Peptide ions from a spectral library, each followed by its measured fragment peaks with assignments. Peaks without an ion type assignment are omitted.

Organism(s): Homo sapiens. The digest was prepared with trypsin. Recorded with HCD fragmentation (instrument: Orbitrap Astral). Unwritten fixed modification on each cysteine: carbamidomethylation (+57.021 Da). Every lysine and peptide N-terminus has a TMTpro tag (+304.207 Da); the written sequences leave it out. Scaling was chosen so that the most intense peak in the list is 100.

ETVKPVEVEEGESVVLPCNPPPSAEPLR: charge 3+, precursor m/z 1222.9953
175.119(26)[y1] 282.144(17)[internal-PPS] 305.214(27)[intact tag] 372.131(22)[internal-PCN] 385.253(27)[y3] 434.252(100)[b1] 533.842(21)[b4(2+)] 535.303(17)[b2]
579.277(15)[internal-PPPSAE] 683.321(33)[internal-PVEVEE] 696.421(81)[b7(2+)] 866.475(44)[y8] 874.995(25)[b10(2+)] 946.492(38)[y9-NH3] 963.528(21)[y9] 968.024(34)[b12(2+)]
1002.537(35)[b13-H2O(2+)] 1011.543(77)[b13(2+)] 1052.580(69)[b14-NH3(2+)] 1061.079(91)[b14(2+)] 1110.616(52)[b15(2+)] 1111.108(81)[b15(2+)+i] 1158.650(54)[b16-NH3(2+)] 1237.614(21)[y11]
1334.662(46)[y12] 1546.792(19)[y14] 1732.926(15)[y16]
Estimated confidence: high, 99%

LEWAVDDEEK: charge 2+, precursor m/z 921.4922
390.304(26)[a1] 418.298(67)[b1] 519.341(13)[a2] 547.340(100)[b2] 580.362(40)[y2] 709.405(39)[y3] 733.416(39)[b3] 824.428(27)[y4]
939.458(23)[y5] 940.467(26)[y5+i] 1038.526(22)[y6]
Estimated confidence: high, 99%